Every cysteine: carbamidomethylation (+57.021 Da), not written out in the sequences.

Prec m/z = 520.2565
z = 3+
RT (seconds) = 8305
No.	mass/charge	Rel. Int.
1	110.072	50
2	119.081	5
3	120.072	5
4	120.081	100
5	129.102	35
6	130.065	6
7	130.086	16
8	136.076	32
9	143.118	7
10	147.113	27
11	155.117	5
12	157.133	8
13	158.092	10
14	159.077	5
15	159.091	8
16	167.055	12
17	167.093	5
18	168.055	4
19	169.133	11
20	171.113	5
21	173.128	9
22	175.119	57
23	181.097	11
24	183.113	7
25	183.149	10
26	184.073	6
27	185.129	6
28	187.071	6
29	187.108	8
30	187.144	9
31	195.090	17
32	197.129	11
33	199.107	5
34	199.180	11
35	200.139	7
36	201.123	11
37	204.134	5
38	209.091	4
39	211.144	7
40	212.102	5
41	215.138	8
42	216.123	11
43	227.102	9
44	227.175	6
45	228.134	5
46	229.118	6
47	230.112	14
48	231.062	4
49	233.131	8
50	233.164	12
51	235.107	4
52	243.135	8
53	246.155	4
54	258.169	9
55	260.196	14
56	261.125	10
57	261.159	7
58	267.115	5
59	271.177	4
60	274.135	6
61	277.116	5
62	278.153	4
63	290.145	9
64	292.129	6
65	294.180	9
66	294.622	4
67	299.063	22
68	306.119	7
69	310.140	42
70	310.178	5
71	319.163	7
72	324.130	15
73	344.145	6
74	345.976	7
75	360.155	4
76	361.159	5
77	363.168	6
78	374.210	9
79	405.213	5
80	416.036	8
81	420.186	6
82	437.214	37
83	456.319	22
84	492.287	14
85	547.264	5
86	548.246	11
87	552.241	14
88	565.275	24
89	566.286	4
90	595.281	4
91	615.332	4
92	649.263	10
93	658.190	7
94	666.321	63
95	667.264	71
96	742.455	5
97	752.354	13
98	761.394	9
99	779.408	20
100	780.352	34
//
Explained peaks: {"imm(H)": 110.072, "imm(F)": 120.081, "y1-NH3": 158.092, "internal GE-CO": 159.077, "a2": 167.093, "y1": 175.119, "internal GE": 187.071, "internal LT-CO": 187.144, "b2": 195.090, "internal LT-H2O": 197.129, "internal IL-CO": 199.180, "internal LD-CO": 201.123, "internal TQ-H2O": 212.102, "internal LT": 215.138, "internal IL": 227.175, "internal LD": 229.118, "internal TQ": 230.112, "internal DD": 231.062, "internal EL": 243.135, "y4-H2O++": 274.135, "y2": 290.145, "b3-H2O": 306.119, "b3": 324.130, "internal LDD": 344.145, "y3-NH3": 420.186, "b4": 437.214, "y4-H2O": 547.264, "y4-NH3": 548.246, "b5": 552.241, "y4": 565.275, "b6-H2O": 649.263, "y5": 666.321, "b6": 667.264, "a7": 752.354, "y6-H2O": 761.394, "y6": 779.408, "b7": 780.352}
Likeliest peptide: HGELDDILTQFDR (prob. 0.99)
PTMs: none
Formula: C67H103N19O24
Calculated mass: 1557.7423 Da
Matched intensity: 55%
Protein: Phosphotransferase (hxk-3, Q9N4A5)
Protein positions: 256-268
Organism: Caenorhabditis elegans

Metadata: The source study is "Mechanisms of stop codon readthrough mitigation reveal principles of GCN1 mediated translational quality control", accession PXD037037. Species listed for the study: Caenorhabditis elegans and Homo sapiens. The study examines how metazoan cells clear proteins made by stop codon readthrough into the 3′UTR, involving the BAG6 chaperone complex and the ribosome collision sensor GCN1. Proteomics covers affinity pull-downs (GFP-Trap interactome and mRNA pull-down of a YFP reporter) from C. elegans and samples from human HEK293 cells. Proteolysis was carried out with trypsin. The fragmentation method was HCD, and the measurements were made on Q Exactive HF.